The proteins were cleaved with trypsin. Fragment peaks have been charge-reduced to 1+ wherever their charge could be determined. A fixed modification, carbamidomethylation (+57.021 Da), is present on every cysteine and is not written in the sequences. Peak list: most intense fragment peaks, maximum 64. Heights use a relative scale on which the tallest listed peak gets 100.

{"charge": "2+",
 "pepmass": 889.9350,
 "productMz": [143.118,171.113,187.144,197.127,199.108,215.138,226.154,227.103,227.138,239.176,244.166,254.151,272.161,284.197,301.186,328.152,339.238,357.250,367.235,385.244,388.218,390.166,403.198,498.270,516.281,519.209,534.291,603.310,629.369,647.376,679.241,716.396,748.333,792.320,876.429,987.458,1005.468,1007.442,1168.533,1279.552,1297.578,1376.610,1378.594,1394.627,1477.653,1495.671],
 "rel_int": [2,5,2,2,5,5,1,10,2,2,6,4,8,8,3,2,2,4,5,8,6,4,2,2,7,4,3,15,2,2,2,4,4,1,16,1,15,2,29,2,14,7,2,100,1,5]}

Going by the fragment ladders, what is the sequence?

Precursor: m/z 889.9350; charge: 2+; neutral mass: 1777.855 Da.

y ions: C-terminus first, starting mass water plus a proton (19.018):
y2 244.166: +225.148 = a gap (could be K + P, in either order)
y3 301.186: +57.020 = G
y4 388.218: +87.032 = S
y5 516.281: +128.063 = Q
y6 603.310: +87.029 = S
y7 716.396: +113.086 = L/I
y8 876.429: +160.033 = C(+57.02)
y9 1005.468: +129.039 = E
y10 1168.533: +163.065 = Y
y11 1297.578: +129.045 = E
y12 1394.627: +97.049 = P
y13 1495.671: +101.044 = T
Between the last y ion and the whole peptide (MH+): 283.19 = a stretch of undetermined residues

Here is the b series, read from the N-terminus and starting from a proton (1.007):
b2 171.113: +170.106 = a gap (could be A + V, or G + L/I, in either order)
b3 284.197: +113.084 = L/I
b4 385.244: +101.047 = T

Sequence with mass gaps: <gap 170.106>LTPEYECLSQSG<gap 225.148>. Mass does not tell L from I, so L stands for either.

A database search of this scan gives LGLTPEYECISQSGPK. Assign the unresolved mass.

Gap 170.106 -> LG (170.106)
Gap 225.148 -> PK (225.148)
Calculated mass 1777.856 Da; observed 1777.855 Da.

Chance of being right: 99%
Matched peaks:
143.118: a2+
171.113: b2+
187.144: internal LT-CO
197.127: internal LT-H2O
199.108: internal TP
215.138: internal LT
226.154: y2-H2O+
227.103: internal PE
227.138: y2-NH3+
244.166: y2+
254.151: internal GLT-H2O
272.161: internal GLT
284.197: b3+
301.186: y3+
328.152: internal TPE
357.250: a4+
367.235: b4-H2O+
385.244: b4+
388.218: y4+
390.166: internal PEY
498.270: y5-H2O+
516.281: y5+
519.209: internal PEYE
603.310: y6+
679.241: internal PEYEC
716.396: y7+
748.333: y13++
792.320: internal PEYECI
876.429: y8+
987.458: y9-H2O+
1005.468: y9+
1168.533: y10+
1279.552: y11-H2O+
1297.578: y11+
1376.610: y12-H2O+
1394.627: y12+
1477.653: y13-H2O+
1495.671: y13+